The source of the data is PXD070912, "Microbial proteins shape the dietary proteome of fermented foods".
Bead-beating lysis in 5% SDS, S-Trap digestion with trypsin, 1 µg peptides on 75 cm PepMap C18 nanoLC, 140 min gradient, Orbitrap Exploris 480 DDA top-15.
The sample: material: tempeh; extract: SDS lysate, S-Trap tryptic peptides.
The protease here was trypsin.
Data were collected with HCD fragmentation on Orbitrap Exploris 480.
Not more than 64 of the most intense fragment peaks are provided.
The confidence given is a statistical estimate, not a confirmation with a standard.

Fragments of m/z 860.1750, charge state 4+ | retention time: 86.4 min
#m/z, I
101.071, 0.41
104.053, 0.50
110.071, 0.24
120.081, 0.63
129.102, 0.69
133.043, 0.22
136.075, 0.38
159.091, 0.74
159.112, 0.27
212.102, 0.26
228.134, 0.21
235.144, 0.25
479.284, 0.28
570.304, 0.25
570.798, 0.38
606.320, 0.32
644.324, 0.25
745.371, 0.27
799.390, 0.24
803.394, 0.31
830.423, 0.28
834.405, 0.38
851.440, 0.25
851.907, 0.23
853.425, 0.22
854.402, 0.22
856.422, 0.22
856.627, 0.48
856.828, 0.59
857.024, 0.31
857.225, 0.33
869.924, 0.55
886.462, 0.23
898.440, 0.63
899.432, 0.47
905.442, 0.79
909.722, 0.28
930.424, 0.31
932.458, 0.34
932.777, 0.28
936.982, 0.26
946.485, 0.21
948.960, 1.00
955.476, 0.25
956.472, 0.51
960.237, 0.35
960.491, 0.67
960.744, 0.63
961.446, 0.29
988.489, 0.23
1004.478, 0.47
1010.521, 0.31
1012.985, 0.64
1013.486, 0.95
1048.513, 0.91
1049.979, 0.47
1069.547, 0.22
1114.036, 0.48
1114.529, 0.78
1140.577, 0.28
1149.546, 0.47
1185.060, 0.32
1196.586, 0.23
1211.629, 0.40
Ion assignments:
- y14++, 834.405
- y15++, 869.924
- y16++, 905.442
- y17++, 948.960
- y18++, 1012.985
- y19++, 1048.513
- y20++, 1114.036
- y21++, 1149.546
- y22++, 1185.060
- y26+++, 898.440
- b7, 644.324
- b8, 745.371
- b11, 956.472
- b12, 1069.547
- b13, 1140.577
- b14, 1211.629
- y1-H2O, 129.102
- y18-NH3++, 1004.478
- b3-H2O, 212.102
- int. GGL, 228.134
- immonium Q, 101.071
- immonium M, 104.053
- immonium C(cam), 133.043
- immonium Y, 136.075
- y18++ M+1, 1013.486
- y20++ M+1, 1114.529
Peptide: ATGSN[Deamidated]VITPGGLAAMAQSAAAYNADC[Carbamidomethyl]KLDQDKVK [very likely, 85%] / something else [long shot, 15%]
Chemical formula: C144H237N41O52S2 | Calculated mass: 3436.6603 Da | Precursor error: +3.1 ppm | Intensity explained: 50% | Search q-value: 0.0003 | Neutral mass: 3436.671 Da